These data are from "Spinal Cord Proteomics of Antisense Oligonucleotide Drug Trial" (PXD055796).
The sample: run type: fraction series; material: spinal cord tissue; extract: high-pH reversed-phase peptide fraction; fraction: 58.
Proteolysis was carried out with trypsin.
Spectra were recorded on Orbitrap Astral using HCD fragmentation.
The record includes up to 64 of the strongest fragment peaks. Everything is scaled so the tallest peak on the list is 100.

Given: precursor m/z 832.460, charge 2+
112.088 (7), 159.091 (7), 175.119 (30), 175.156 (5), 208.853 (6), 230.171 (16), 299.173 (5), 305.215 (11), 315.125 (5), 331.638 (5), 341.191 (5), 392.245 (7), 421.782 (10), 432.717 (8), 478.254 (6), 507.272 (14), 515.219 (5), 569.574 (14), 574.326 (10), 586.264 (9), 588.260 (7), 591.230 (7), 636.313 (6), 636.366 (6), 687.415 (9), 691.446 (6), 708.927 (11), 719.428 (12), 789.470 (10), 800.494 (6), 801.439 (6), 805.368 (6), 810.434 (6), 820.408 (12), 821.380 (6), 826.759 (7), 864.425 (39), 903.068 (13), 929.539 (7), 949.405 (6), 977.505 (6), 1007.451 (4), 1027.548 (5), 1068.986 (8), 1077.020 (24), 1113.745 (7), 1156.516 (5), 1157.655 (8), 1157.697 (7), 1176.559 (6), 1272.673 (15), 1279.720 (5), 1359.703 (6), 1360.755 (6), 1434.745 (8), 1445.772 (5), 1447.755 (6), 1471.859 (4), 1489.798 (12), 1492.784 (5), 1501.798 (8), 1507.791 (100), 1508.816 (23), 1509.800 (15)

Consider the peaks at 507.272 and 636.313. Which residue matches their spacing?
A difference of 129.041 is observed; it matches glutamate (E), residue mass 129.043.

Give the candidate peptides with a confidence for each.
1. (+304.21)-SDEVEIIQGLTR (confident)

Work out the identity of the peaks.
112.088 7 imm(R-NH3)
159.091 7 unknown
175.119 30 y1+
175.156 5 unknown
208.853 6 unknown
230.171 16 unknown
299.173 5 internal IQG
305.215 11 tag ion
315.125 5 unknown
331.638 5 unknown
341.191 5 unknown
392.245 7 b1+
421.782 10 unknown
432.717 8 unknown
478.254 6 unknown
507.272 14 b2+
515.219 5 unknown
569.574 14 unknown
574.326 10 y5+
586.264 9 unknown
588.260 7 unknown
591.230 7 unknown
636.313 6 b3+
636.366 6 unknown
687.415 9 y6+
691.446 6 unknown
708.927 11 unknown
719.428 12 unknown
789.470 10 unknown
800.494 6 y7+
801.439 6 unknown
805.368 6 unknown
810.434 6 unknown
820.408 12 unknown
821.380 6 unknown
826.759 7 unknown
864.425 39 b5+
903.068 13 unknown
929.539 7 y8+
949.405 6 unknown
977.505 6 b6+
1007.451 4 unknown
1027.548 5 unknown
1068.986 8 unknown
1077.020 24 unknown
1113.745 7 unknown
1156.516 5 unknown
1157.655 8 y10+
1157.697 7 unknown
1176.559 6 unknown
1272.673 15 y11+
1279.720 5 unknown
1359.703 6 unknown
1360.755 6 unknown
1434.745 8 unknown
1445.772 5 unknown
1447.755 6 unknown
1471.859 4 unknown
1489.798 12 b11+
1492.784 5 unknown
1501.798 8 unknown
1507.791 100 unknown
1508.816 23 unknown
1509.800 15 unknown

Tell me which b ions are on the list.
b1, b2, b3, b5, b6 and b11.

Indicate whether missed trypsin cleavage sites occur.
None were missed.